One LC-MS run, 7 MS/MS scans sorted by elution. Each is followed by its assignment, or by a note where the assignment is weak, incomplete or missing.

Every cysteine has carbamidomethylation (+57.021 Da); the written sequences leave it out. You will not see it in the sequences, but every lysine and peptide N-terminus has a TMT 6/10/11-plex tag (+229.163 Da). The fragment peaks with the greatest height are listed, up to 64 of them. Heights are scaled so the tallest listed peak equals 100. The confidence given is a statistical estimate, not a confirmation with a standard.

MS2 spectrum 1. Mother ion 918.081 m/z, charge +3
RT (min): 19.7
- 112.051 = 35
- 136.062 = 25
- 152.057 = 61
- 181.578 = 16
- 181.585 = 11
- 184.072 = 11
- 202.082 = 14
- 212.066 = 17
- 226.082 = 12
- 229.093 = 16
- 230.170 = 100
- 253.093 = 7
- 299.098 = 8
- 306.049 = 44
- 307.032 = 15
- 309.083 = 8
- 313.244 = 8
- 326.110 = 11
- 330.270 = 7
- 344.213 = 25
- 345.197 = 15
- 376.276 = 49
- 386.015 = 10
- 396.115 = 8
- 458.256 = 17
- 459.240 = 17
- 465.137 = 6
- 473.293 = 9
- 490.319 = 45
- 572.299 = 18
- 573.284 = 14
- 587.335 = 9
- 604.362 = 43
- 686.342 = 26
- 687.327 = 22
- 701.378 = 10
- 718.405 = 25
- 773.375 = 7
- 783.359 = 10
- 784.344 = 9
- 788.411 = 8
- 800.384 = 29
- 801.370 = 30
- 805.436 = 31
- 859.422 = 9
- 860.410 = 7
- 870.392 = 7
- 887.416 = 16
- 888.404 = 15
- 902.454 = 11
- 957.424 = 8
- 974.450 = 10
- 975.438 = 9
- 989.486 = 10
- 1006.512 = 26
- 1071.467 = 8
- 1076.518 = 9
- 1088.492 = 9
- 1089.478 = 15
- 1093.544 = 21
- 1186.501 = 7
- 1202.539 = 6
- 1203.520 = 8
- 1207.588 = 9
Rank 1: NNNNN[Deamidated]SSNNNNNNSSNSNNNK [very low]; alternatively NNNN[Deamidated]NSSNNNNNNSSNSNNNK [very low]; alternatively N[Deamidated]NNNNSSNNNNNNSSNSNNNK [very low]; alternatively NN[Deamidated]NNNSSNNNNNNSSNSNNNK [very low]
Observed mass: 2751.221 Da
What each peak is (first sequence):
- 112.051 = 35 <?>
- 136.062 = 25 <?>
- 152.057 = 61 <?>
- 181.578 = 16 <?>
- 181.585 = 11 <?>
- 184.072 = 11 <int SN-H2O>
- 202.082 = 14 <int SN>
- 212.066 = 17 <?>
- 226.082 = 12 <?>
- 229.093 = 16 <int NN>
- 230.170 = 100 <whole tag>
- 253.093 = 7 <?>
- 299.098 = 8 <?>
- 306.049 = 44 <?>
- 307.032 = 15 <?>
- 309.083 = 8 <?>
- 313.244 = 8 <?>
- 326.110 = 11 <?>
- 330.270 = 7 <?>
- 344.213 = 25 <b1>
- 345.197 = 15 <?>
- 376.276 = 49 <y1>
- 386.015 = 10 <?>
- 396.115 = 8 <?>
- 458.256 = 17 <b2>
- 459.240 = 17 <?>
- 465.137 = 6 <?>
- 473.293 = 9 <y2-NH3>
- 490.319 = 45 <y2>
- 572.299 = 18 <b3>
- 573.284 = 14 <?>
- 587.335 = 9 <y3-NH3>
- 604.362 = 43 <y3>
- 686.342 = 26 <b4>
- 687.327 = 22 <?>
- 701.378 = 10 <y4-NH3>
- 718.405 = 25 <y4>
- 773.375 = 7 <a5>
- 783.359 = 10 <b5-H2O>
- 784.344 = 9 <b5-NH3>
- 788.411 = 8 <y5-NH3>
- 800.384 = 29 <?>
- 801.370 = 30 <b5>
- 805.436 = 31 <y5>
- 859.422 = 9 <?>
- 860.410 = 7 <a6>
- 870.392 = 7 <b6-H2O>
- 887.416 = 16 <?>
- 888.404 = 15 <b6>
- 902.454 = 11 <y6-NH3>
- 957.424 = 8 <b7-H2O>
- 974.450 = 10 <?>
- 975.438 = 9 <b7>
- 989.486 = 10 <y7-NH3>
- 1006.512 = 26 <y7>
- 1071.467 = 8 <b8-H2O>
- 1076.518 = 9 <y8-NH3>
- 1088.492 = 9 <?>
- 1089.478 = 15 <b8>
- 1093.544 = 21 <y8>
- 1186.501 = 7 <b9-NH3>
- 1202.539 = 6 <?>
- 1203.520 = 8 <b9>
- 1207.588 = 9 <y9>

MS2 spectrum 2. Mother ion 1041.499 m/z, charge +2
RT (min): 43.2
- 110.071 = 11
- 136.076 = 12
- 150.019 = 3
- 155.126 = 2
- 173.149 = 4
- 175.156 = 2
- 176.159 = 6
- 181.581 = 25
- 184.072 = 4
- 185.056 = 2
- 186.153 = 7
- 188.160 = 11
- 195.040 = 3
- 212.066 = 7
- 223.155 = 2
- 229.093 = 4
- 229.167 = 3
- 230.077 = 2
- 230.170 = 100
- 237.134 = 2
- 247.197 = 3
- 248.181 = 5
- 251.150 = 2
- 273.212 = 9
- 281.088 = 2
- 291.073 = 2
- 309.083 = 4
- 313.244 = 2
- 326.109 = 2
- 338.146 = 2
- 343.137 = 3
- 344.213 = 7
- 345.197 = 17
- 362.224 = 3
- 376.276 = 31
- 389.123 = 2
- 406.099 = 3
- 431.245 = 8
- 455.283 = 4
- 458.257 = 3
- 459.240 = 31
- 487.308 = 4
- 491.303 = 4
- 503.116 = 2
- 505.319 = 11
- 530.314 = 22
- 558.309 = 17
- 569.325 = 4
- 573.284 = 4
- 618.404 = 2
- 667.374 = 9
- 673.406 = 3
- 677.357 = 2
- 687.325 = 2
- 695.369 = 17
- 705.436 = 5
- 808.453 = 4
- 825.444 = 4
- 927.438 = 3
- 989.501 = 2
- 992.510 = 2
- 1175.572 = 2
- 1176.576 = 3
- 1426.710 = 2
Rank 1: DNVHINCNNS[Phospho]VEK via the M+1 peak [very high]
Elemental formula: C77[13C]8H140N23[15N]2O31PS; Observed mass: 2080.983 Da (M+1 peak)
What each peak is:
- 110.071 = 11 <immonium H>
- 136.076 = 12 <?>
- 150.019 = 3 <?>
- 155.126 = 2 <?>
- 173.149 = 4 <?>
- 175.156 = 2 <?>
- 176.159 = 6 <?>
- 181.581 = 25 <?>
- 184.072 = 4 <?>
- 185.056 = 2 <?>
- 186.153 = 7 <?>
- 188.160 = 11 <?>
- 195.040 = 3 <?>
- 212.066 = 7 <?>
- 223.155 = 2 <?>
- 229.093 = 4 <?>
- 229.167 = 3 <?>
- 230.077 = 2 <?>
- 230.170 = 100 <whole tag>
- 237.134 = 2 <?>
- 247.197 = 3 <?>
- 248.181 = 5 <?>
- 251.150 = 2 <?>
- 273.212 = 9 <?>
- 281.088 = 2 <?>
- 291.073 = 2 <?>
- 309.083 = 4 <?>
- 313.244 = 2 <?>
- 326.109 = 2 <?>
- 338.146 = 2 <?>
- 343.137 = 3 <?>
- 344.213 = 7 <?>
- 345.197 = 17 <b1>
- 362.224 = 3 <?>
- 376.276 = 31 <y1>
- 389.123 = 2 <int NCN>
- 406.099 = 3 <?>
- 431.245 = 8 <a2>
- 455.283 = 4 <?>
- 458.257 = 3 <?>
- 459.240 = 31 <b2>
- 487.308 = 4 <y2-H2O>
- 491.303 = 4 <?>
- 503.116 = 2 <?>
- 505.319 = 11 <y2>
- 530.314 = 22 <a3>
- 558.309 = 17 <b3>
- 569.325 = 4 <?>
- 573.284 = 4 <?>
- 618.404 = 2 <?>
- 667.374 = 9 <a4>
- 673.406 = 3 <y4-H3PO4>
- 677.357 = 2 <b4-H2O>
- 687.325 = 2 <?>
- 695.369 = 17 <b4>
- 705.436 = 5 <?>
- 808.453 = 4 <b5>
- 825.444 = 4 <?>
- 927.438 = 3 <?>
- 989.501 = 2 <?>
- 992.510 = 2 <?>
- 1175.572 = 2 <y8-H3PO4>
- 1176.576 = 3 <y8-H3PO4 M+1>
- 1426.710 = 2 <?>

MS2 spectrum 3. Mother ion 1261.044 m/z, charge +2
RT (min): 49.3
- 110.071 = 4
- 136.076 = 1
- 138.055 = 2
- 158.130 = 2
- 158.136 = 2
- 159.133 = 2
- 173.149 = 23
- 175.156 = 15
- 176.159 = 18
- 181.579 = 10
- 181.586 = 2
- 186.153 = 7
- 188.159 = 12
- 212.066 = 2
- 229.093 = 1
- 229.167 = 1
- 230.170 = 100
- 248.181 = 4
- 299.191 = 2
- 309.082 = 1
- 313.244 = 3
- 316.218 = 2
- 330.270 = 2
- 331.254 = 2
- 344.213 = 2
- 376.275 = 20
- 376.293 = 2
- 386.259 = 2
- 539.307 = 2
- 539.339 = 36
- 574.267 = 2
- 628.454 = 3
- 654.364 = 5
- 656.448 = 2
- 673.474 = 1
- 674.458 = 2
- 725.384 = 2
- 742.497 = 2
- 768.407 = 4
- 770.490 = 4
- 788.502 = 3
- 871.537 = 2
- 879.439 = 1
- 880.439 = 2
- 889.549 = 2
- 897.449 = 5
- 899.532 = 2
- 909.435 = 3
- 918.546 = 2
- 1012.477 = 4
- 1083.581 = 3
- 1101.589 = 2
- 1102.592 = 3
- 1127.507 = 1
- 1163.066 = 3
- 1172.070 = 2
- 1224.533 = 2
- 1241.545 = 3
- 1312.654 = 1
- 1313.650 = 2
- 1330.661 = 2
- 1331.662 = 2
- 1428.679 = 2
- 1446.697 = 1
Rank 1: S[Phospho]KNES[Phospho]DNDDENDYK via the M+1 peak [very high]
Elemental formula: C89[13C]12H159N22[15N]3O45P2; Observed mass: 2520.073 Da (M+1 peak)
What each peak is:
- 110.071 = 4 <?>
- 136.076 = 1 <immonium Y>
- 138.055 = 2 <?>
- 158.130 = 2 <?>
- 158.136 = 2 <?>
- 159.133 = 2 <?>
- 173.149 = 23 <?>
- 175.156 = 15 <?>
- 176.159 = 18 <?>
- 181.579 = 10 <?>
- 181.586 = 2 <?>
- 186.153 = 7 <?>
- 188.159 = 12 <?>
- 212.066 = 2 <?>
- 229.093 = 1 <?>
- 229.167 = 1 <?>
- 230.170 = 100 <whole tag>
- 248.181 = 4 <?>
- 299.191 = 2 <?>
- 309.082 = 1 <?>
- 313.244 = 3 <?>
- 316.218 = 2 <?>
- 330.270 = 2 <?>
- 331.254 = 2 <?>
- 344.213 = 2 <?>
- 376.275 = 20 <y1>
- 376.293 = 2 <?>
- 386.259 = 2 <?>
- 539.307 = 2 <?>
- 539.339 = 36 <y2>
- 574.267 = 2 <?>
- 628.454 = 3 <?>
- 654.364 = 5 <y3>
- 656.448 = 2 <b2-H3PO4>
- 673.474 = 1 <?>
- 674.458 = 2 <?>
- 725.384 = 2 <?>
- 742.497 = 2 <?>
- 768.407 = 4 <y4>
- 770.490 = 4 <b3-H3PO4>
- 788.502 = 3 <?>
- 871.537 = 2 <?>
- 879.439 = 1 <y5-H2O>
- 880.439 = 2 <y5-H2O M+1>
- 889.549 = 2 <?>
- 897.449 = 5 <y5>
- 899.532 = 2 <b4-H3PO4>
- 909.435 = 3 <?>
- 918.546 = 2 <?>
- 1012.477 = 4 <y6>
- 1083.581 = 3 <?>
- 1101.589 = 2 <?>
- 1102.592 = 3 <?>
- 1127.507 = 1 <y7>
- 1163.066 = 3 <?>
- 1172.070 = 2 <?>
- 1224.533 = 2 <?>
- 1241.545 = 3 <y8>
- 1312.654 = 1 <?>
- 1313.650 = 2 <?>
- 1330.661 = 2 <?>
- 1331.662 = 2 <?>
- 1428.679 = 2 <?>
- 1446.697 = 1 <?>

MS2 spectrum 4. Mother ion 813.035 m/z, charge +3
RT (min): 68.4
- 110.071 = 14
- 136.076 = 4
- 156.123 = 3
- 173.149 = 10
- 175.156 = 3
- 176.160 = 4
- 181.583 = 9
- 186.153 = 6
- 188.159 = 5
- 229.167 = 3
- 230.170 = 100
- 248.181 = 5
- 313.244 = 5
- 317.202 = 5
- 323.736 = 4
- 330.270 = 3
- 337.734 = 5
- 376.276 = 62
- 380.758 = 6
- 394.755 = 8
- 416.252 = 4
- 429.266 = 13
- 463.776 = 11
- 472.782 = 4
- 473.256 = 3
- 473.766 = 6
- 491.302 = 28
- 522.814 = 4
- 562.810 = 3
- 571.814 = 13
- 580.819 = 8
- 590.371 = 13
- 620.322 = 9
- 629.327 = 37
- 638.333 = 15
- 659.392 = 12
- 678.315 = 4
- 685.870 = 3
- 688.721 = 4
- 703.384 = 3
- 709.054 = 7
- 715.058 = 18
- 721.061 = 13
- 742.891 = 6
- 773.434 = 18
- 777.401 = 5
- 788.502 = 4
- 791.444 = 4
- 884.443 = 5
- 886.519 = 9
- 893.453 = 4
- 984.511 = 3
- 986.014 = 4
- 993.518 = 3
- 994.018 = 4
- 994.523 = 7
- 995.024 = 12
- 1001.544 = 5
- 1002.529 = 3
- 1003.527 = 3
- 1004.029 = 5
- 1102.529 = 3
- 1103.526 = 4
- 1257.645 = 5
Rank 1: SKNS[Phospho]ST[Phospho]DDINS[Phospho]VDK [moderate]; alternatively SKNS[Phospho]S[Phospho]TDDINS[Phospho]VDK [very low]
Observed mass: 2436.083 Da
What each peak is (first sequence):
- 110.071 = 14 <?>
- 136.076 = 4 <?>
- 156.123 = 3 <?>
- 173.149 = 10 <?>
- 175.156 = 3 <?>
- 176.160 = 4 <?>
- 181.583 = 9 <?>
- 186.153 = 6 <?>
- 188.159 = 5 <?>
- 229.167 = 3 <?>
- 230.170 = 100 <whole tag>
- 248.181 = 5 <?>
- 313.244 = 5 <?>
- 317.202 = 5 <b1>
- 323.736 = 4 <?>
- 330.270 = 3 <?>
- 337.734 = 5 <b2(2+)>
- 376.276 = 62 <y1>
- 380.758 = 6 <?>
- 394.755 = 8 <b3(2+)>
- 416.252 = 4 <?>
- 429.266 = 13 <b4-H3PO4(2+)>
- 463.776 = 11 <?>
- 472.782 = 4 <b5-H3PO4(2+)>
- 473.256 = 3 <?>
- 473.766 = 6 <?>
- 491.302 = 28 <y2>
- 522.814 = 4 <?>
- 562.810 = 3 <?>
- 571.814 = 13 <?>
- 580.819 = 8 <?>
- 590.371 = 13 <y3>
- 620.322 = 9 <?>
- 629.327 = 37 <?>
- 638.333 = 15 <?>
- 659.392 = 12 <y4-H3PO4>
- 678.315 = 4 <b8-H3PO4(2+)>
- 685.870 = 3 <?>
- 688.721 = 4 <?>
- 703.384 = 3 <?>
- 709.054 = 7 <?>
- 715.058 = 18 <?>
- 721.061 = 13 <?>
- 742.891 = 6 <?>
- 773.434 = 18 <y5-H3PO4>
- 777.401 = 5 <?>
- 788.502 = 4 <b3>
- 791.444 = 4 <?>
- 884.443 = 5 <?>
- 886.519 = 9 <y6-H3PO4>
- 893.453 = 4 <?>
- 984.511 = 3 <?>
- 986.014 = 4 <?>
- 993.518 = 3 <?>
- 994.018 = 4 <?>
- 994.523 = 7 <?>
- 995.024 = 12 <?>
- 1001.544 = 5 <y7-H3PO4>
- 1002.529 = 3 <?>
- 1003.527 = 3 <?>
- 1004.029 = 5 <?>
- 1102.529 = 3 <?>
- 1103.526 = 4 <?>
- 1257.645 = 5 <?>

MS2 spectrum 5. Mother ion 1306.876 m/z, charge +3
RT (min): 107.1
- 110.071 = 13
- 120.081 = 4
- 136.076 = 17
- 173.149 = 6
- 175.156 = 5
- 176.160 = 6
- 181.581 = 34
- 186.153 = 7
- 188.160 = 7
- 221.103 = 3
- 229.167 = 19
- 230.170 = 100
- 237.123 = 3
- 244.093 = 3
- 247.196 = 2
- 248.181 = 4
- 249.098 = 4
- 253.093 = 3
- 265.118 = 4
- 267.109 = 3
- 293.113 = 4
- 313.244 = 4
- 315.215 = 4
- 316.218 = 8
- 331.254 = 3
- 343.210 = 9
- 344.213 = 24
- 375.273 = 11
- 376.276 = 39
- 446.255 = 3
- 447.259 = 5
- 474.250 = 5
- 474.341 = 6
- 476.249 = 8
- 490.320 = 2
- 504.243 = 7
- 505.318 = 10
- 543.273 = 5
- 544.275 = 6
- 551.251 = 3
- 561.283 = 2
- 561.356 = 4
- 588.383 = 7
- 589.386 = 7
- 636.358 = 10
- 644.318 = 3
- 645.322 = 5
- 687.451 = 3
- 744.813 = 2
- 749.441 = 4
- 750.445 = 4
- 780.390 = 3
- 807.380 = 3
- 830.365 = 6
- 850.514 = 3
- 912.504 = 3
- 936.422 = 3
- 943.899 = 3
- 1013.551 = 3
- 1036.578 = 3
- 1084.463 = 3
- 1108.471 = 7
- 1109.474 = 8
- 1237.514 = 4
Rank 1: NCPNDRDEEESFYEDDS[Phospho]SNEYTYIMEK via the M+1 peak [very low]; alternatively NCPNDRDEEESFYEDDSS[Phospho]NEYTYIMEK via the M+1 peak [very low]; alternatively NCPNDRDEEESFY[Phospho]EDDSSNEYTYIMEK via the M+1 peak [very low]; alternatively NCPNDRDEEESFYEDDSSNEY[Phospho]TYIMEK via the M+1 peak [very low]
Observed mass: 3917.606 Da (M+1 peak)
What each peak is (first sequence):
- 110.071 = 13 <?>
- 120.081 = 4 <immonium F>
- 136.076 = 17 <immonium Y>
- 173.149 = 6 <?>
- 175.156 = 5 <?>
- 176.160 = 6 <?>
- 181.581 = 34 <?>
- 186.153 = 7 <?>
- 188.160 = 7 <?>
- 221.103 = 3 <?>
- 229.167 = 19 <?>
- 230.170 = 100 <whole tag>
- 237.123 = 3 <?>
- 244.093 = 3 <?>
- 247.196 = 2 <?>
- 248.181 = 4 <?>
- 249.098 = 4 <?>
- 253.093 = 3 <?>
- 265.118 = 4 <?>
- 267.109 = 3 <?>
- 293.113 = 4 <?>
- 313.244 = 4 <?>
- 315.215 = 4 <?>
- 316.218 = 8 <a1>
- 331.254 = 3 <?>
- 343.210 = 9 <?>
- 344.213 = 24 <b1>
- 375.273 = 11 <?>
- 376.276 = 39 <y1>
- 446.255 = 3 <?>
- 447.259 = 5 <?>
- 474.250 = 5 <?>
- 474.341 = 6 <?>
- 476.249 = 8 <a2>
- 490.320 = 2 <?>
- 504.243 = 7 <b2>
- 505.318 = 10 <y2>
- 543.273 = 5 <?>
- 544.275 = 6 <?>
- 551.251 = 3 <b7(2+)>
- 561.283 = 2 <?>
- 561.356 = 4 <?>
- 588.383 = 7 <?>
- 589.386 = 7 <?>
- 636.358 = 10 <y3>
- 644.318 = 3 <?>
- 645.322 = 5 <?>
- 687.451 = 3 <?>
- 744.813 = 2 <b10(2+)>
- 749.441 = 4 <y4>
- 750.445 = 4 <y4 M+1>
- 780.390 = 3 <?>
- 807.380 = 3 <?>
- 830.365 = 6 <b5>
- 850.514 = 3 <?>
- 912.504 = 3 <y5>
- 936.422 = 3 <?>
- 943.899 = 3 <?>
- 1013.551 = 3 <y6>
- 1036.578 = 3 <?>
- 1084.463 = 3 <b7-NH3>
- 1108.471 = 7 <?>
- 1109.474 = 8 <?>
- 1237.514 = 4 <?>

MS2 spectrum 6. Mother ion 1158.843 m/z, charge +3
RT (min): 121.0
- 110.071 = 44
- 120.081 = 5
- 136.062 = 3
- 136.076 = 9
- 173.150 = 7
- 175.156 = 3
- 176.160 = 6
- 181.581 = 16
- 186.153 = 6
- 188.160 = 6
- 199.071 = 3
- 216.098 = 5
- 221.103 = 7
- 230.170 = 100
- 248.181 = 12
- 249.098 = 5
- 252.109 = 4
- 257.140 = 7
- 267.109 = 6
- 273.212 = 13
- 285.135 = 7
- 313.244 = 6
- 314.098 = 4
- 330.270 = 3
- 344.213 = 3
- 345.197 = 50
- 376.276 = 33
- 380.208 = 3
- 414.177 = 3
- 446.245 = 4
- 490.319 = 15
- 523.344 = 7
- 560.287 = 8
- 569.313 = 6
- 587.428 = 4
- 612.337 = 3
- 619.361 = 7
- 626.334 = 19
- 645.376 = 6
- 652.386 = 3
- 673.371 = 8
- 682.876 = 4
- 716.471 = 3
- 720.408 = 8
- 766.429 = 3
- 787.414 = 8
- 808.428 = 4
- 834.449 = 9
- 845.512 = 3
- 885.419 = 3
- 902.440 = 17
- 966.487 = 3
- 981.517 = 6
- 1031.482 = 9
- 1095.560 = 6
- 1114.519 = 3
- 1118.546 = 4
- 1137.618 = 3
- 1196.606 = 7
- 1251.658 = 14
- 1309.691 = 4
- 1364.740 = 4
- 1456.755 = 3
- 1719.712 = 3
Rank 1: NTNLNDEM[Oxidation]DS[Phospho]EYEHFLTNFNTENK via the M+1 peak [very low]; alternatively NT[Phospho]NLNDEM[Oxidation]DSEYEHFLTNFNTENK via the M+1 peak [very low]; alternatively N[Deamidated]T[Phospho]NLNDEM[Oxidation]DSEYEHFLTNFNTENK [very low]; alternatively NT[Phospho]NLN[Deamidated]DEM[Oxidation]DSEYEHFLTNFNTENK [very low]
Observed mass: 3473.507 Da (M+1 peak)
What each peak is (first sequence):
- 110.071 = 44 <immonium H>
- 120.081 = 5 <immonium F>
- 136.062 = 3 <?>
- 136.076 = 9 <immonium Y>
- 173.150 = 7 <?>
- 175.156 = 3 <?>
- 176.160 = 6 <?>
- 181.581 = 16 <?>
- 186.153 = 6 <?>
- 188.160 = 6 <?>
- 199.071 = 3 <?>
- 216.098 = 5 <?>
- 221.103 = 7 <?>
- 230.170 = 100 <whole tag>
- 248.181 = 12 <?>
- 249.098 = 5 <?>
- 252.109 = 4 <?>
- 257.140 = 7 <?>
- 267.109 = 6 <?>
- 273.212 = 13 <?>
- 285.135 = 7 <?>
- 313.244 = 6 <?>
- 314.098 = 4 <?>
- 330.270 = 3 <?>
- 344.213 = 3 <b1>
- 345.197 = 50 <?>
- 376.276 = 33 <y1>
- 380.208 = 3 <?>
- 414.177 = 3 <int EHF>
- 446.245 = 4 <?>
- 490.319 = 15 <y2>
- 523.344 = 7 <?>
- 560.287 = 8 <?>
- 569.313 = 6 <?>
- 587.428 = 4 <?>
- 612.337 = 3 <?>
- 619.361 = 7 <y3>
- 626.334 = 19 <?>
- 645.376 = 6 <?>
- 652.386 = 3 <?>
- 673.371 = 8 <?>
- 682.876 = 4 <?>
- 716.471 = 3 <?>
- 720.408 = 8 <y4>
- 766.429 = 3 <?>
- 787.414 = 8 <?>
- 808.428 = 4 <?>
- 834.449 = 9 <y5>
- 845.512 = 3 <?>
- 885.419 = 3 <?>
- 902.440 = 17 <?>
- 966.487 = 3 <?>
- 981.517 = 6 <y6>
- 1031.482 = 9 <?>
- 1095.560 = 6 <y7>
- 1114.519 = 3 <?>
- 1118.546 = 4 <?>
- 1137.618 = 3 <?>
- 1196.606 = 7 <y8>
- 1251.658 = 14 <?>
- 1309.691 = 4 <y9>
- 1364.740 = 4 <?>
- 1456.755 = 3 <y10>
- 1719.712 = 3 <?>

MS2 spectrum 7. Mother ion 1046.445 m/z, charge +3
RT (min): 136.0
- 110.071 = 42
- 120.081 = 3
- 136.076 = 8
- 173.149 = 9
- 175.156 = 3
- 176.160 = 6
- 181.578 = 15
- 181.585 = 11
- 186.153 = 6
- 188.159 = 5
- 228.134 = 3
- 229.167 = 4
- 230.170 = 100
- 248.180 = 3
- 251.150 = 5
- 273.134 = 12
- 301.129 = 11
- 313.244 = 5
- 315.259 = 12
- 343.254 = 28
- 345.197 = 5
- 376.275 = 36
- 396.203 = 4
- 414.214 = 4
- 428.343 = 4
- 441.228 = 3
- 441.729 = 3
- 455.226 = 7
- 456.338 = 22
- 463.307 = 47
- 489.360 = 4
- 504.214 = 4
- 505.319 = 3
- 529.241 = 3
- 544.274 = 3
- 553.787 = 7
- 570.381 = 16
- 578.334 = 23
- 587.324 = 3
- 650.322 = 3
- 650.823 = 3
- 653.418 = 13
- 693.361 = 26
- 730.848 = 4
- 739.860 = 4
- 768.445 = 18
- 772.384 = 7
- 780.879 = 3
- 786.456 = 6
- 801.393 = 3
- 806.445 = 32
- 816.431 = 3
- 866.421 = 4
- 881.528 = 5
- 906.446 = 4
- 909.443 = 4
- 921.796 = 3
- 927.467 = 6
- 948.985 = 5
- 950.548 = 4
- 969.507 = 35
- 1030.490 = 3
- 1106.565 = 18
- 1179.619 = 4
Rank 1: LLNT[Phospho]DLS[Phospho]NDS[Phospho]NDM[Oxidation]IHYIDDSK [high]
Elemental formula: C117[13C]8H202N29[15N]2O54P3S; Observed mass: 3136.313 Da
What each peak is:
- 110.071 = 42 <immonium H>
- 120.081 = 3 <?>
- 136.076 = 8 <immonium Y>
- 173.149 = 9 <?>
- 175.156 = 3 <?>
- 176.160 = 6 <?>
- 181.578 = 15 <?>
- 181.585 = 11 <?>
- 186.153 = 6 <?>
- 188.159 = 5 <?>
- 228.134 = 3 <int LN>
- 229.167 = 4 <?>
- 230.170 = 100 <whole tag>
- 248.180 = 3 <?>
- 251.150 = 5 <int IH>
- 273.134 = 12 <int HY-CO>
- 301.129 = 11 <int HY>
- 313.244 = 5 <?>
- 315.259 = 12 <a1>
- 343.254 = 28 <b1>
- 345.197 = 5 <?>
- 376.275 = 36 <y1>
- 396.203 = 4 <?>
- 414.214 = 4 <int IHY>
- 428.343 = 4 <a2>
- 441.228 = 3 <?>
- 441.729 = 3 <?>
- 455.226 = 7 <?>
- 456.338 = 22 <b2>
- 463.307 = 47 <y2>
- 489.360 = 4 <?>
- 504.214 = 4 <?>
- 505.319 = 3 <?>
- 529.241 = 3 <int HYID>
- 544.274 = 3 <?>
- 553.787 = 7 <y7(2+)>
- 570.381 = 16 <b3>
- 578.334 = 23 <y3>
- 587.324 = 3 <?>
- 650.322 = 3 <?>
- 650.823 = 3 <?>
- 653.418 = 13 <b4-H3PO4>
- 693.361 = 26 <y4>
- 730.848 = 4 <?>
- 739.860 = 4 <?>
- 768.445 = 18 <b5-H3PO4>
- 772.384 = 7 <?>
- 780.879 = 3 <?>
- 786.456 = 6 <?>
- 801.393 = 3 <?>
- 806.445 = 32 <y5>
- 816.431 = 3 <?>
- 866.421 = 4 <b5>
- 881.528 = 5 <b6-H3PO4>
- 906.446 = 4 <?>
- 909.443 = 4 <?>
- 921.796 = 3 <?>
- 927.467 = 6 <?>
- 948.985 = 5 <?>
- 950.548 = 4 <?>
- 969.507 = 35 <y6>
- 1030.490 = 3 <?>
- 1106.565 = 18 <y7>
- 1179.619 = 4 <?>

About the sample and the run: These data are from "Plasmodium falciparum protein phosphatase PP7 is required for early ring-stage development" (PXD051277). This one is from Plasmodium falciparum 3D7. Saponin-lysed schizont pellets, urea lysis, LysC/trypsin digestion, TMT10plex labelling and pooling, SMOAC (TiO2 then Fe-NTA) phosphopeptide enrichment, basic reversed-phase fractionation; Orbitrap Eclipse with HCD MS2 or SPS-MS3 acquisition. Experimental condition: strain: 3D7 DiCre PP7-HA:loxP; material: schizonts (saponin-lysed parasite pellet); medium: RPMI 1640 with Albumax II in human erythrocytes; extract: SMOAC phosphopeptide enrichment, basic reversed-phase fractionation; tmt channels: vehicle (DMSO) vs rapamycin-induced PP7 disruption, 5 each; fraction: fraction 4. Proteins were proteolysed with trypsin. The spectra come from Orbitrap Eclipse, and fragmentation was by HCD.